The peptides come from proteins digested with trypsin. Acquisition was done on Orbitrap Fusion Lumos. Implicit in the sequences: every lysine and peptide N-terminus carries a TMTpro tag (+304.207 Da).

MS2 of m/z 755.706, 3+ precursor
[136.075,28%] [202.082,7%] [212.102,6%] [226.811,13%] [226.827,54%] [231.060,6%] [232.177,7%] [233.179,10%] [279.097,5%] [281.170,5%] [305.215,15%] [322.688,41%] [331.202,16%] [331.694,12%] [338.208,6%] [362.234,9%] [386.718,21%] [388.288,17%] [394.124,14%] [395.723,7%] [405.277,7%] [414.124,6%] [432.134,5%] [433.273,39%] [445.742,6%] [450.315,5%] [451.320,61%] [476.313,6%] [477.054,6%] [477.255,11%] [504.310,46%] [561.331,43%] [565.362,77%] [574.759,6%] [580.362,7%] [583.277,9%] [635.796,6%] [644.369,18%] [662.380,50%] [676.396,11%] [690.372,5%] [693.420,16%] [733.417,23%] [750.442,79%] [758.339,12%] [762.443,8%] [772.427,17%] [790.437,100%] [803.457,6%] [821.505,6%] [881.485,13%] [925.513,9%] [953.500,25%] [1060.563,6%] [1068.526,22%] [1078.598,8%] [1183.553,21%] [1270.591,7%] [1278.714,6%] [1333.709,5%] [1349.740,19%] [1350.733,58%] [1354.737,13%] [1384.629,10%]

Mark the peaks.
[(451.320, "y1+ +K"), (565.362, "y2+ +N"), (693.420, "y3+ +Q"), (750.442, "y4+ +G"), (881.485, "y5+ +M"), (362.234, "b1+ +G"), (433.273, "b2+ +A"), (504.310, "b3+ +A"), (561.331, "b4+ +G"), (662.380, "b5+ +T"), (790.437, "b6+ +Q"), (953.500, "b7+ +Y"), (1068.526, "b8+ +D"), (1183.553, "b9+ +D"), (1270.591, "b10+ +S"), (1384.629, "b11+ +N"), (676.396, "y3-NH3+"), (733.417, "y4-NH3+"), (644.369, "b5-H2O+"), (772.427, "b6-H2O+"), (405.277, "a2+"), (476.313, "a3+"), (762.443, "a6+"), (202.082, "internal-SN"), (231.060, "internal-DD"), (279.097, "internal-YD"), (394.124, "internal-YDD"), (432.134, "internal-DDSN"), (136.075, "Y immonium"), (305.215, "intact tag")]

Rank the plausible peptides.
GAAGTQYDDSNMGQNK [firm]
Probable co-eluting peptide: QAGELQEK (2+), giving y2+ 580.362, b4+ 690.372, b5+ 803.457, y4+ 821.505, b7+ 1060.563